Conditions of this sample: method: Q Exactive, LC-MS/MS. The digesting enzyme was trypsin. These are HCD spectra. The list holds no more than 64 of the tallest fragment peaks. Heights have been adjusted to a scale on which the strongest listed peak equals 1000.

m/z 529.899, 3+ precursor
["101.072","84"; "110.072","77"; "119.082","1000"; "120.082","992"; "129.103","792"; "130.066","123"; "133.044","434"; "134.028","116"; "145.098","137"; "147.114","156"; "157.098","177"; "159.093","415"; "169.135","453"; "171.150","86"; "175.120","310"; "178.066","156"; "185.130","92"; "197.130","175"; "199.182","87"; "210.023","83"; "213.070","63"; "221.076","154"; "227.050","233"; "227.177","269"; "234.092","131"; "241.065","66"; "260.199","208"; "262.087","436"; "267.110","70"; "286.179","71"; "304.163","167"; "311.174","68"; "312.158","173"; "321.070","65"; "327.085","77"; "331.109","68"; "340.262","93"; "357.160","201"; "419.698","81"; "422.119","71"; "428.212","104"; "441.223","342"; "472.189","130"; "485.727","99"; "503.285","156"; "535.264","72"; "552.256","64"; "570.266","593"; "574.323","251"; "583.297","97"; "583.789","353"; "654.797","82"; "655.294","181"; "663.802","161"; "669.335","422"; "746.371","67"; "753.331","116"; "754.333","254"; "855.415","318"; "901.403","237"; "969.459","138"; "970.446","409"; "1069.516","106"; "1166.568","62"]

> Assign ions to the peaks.
175.120  y1
304.163  y2
441.223  y3
570.266  y4
669.335  y5
855.415  y6
428.212  y6(2+)
970.446  y7
485.727  y7(2+)
1069.516  y8
535.264  y8(2+)
1166.568  y9
583.789  y9(2+)
663.802  y10(2+)
262.087  b2
422.119  b3
552.256  y4-H2O
419.698  y6-NH3(2+)
654.797  y10-H2O(2+)
655.294  y10-NH3(2+)
234.092  a2
312.158  PVN[Deamidated] internal
357.160  C[Carbamidomethyl]PV internal
472.189  C[Carbamidomethyl]PVN[Deamidated] internal
110.072  imm H
133.044  imm C(cam)
159.093  imm W

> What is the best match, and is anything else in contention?
TC[Carbamidomethyl]C[Carbamidomethyl]PVN[Deamidated]WVEHER
Probability: 0.99

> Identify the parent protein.
Asialoglycoprotein receptor 1 (ASGR1, P07306), residues 152 to 163.

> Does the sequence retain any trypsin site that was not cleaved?
None were missed.

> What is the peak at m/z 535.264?
m/z 535.264 corresponds to y8(2+), i.e. the last 8 residues (VNWVEHER), charge 2+.